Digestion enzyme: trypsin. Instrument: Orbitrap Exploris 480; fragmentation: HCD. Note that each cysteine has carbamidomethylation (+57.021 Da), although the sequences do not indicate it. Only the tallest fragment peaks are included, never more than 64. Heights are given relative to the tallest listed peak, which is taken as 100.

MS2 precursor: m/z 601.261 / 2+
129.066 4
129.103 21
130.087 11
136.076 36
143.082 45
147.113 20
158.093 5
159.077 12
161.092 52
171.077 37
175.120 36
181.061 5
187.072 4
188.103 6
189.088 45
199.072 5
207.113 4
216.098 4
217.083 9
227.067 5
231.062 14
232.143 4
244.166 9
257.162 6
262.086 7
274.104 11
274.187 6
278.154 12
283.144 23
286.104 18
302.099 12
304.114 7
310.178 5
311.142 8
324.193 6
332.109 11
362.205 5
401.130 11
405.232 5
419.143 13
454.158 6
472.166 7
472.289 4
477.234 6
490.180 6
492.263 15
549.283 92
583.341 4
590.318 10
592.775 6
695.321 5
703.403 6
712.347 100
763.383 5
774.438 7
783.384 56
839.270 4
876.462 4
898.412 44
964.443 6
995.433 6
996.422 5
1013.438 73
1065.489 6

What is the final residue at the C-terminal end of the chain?
The residue is arginine (R).

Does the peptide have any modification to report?
None to report.

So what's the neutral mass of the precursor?
Result 1200.507 Da; calc: (m/z − 1.00728) × 2.

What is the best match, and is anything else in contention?
STDDAYGSMVR (confident, 99%)

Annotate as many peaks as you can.
175.120 [y_1], 274.187 [y_2], 405.232 [y_3], 492.263 [y_4], 549.283 [y_5], 712.347 [y_6], 783.384 [y_7], 898.412 [y_8], 1013.438 [y_9], 189.088 [b_2], 304.114 [b_3], 419.143 [b_4], 490.180 [b_5], 158.093 [y_1-NH3], 257.162 [y_2-NH3], 695.321 [y_6-NH3], 995.433 [y_9-H2O], 171.077 [b_2-H2O], 286.104 [b_3-H2O], 401.130 [b_4-H2O], 472.166 [b_5-H2O], 161.092 [a_2], 159.077 [internal DA-CO], 187.072 [internal DA], 199.072 [internal TD-H2O], 217.083 [internal TD], 231.062 [internal DD], 302.099 [internal DDA], 332.109 [internal TDD], 136.076 [immonium Y]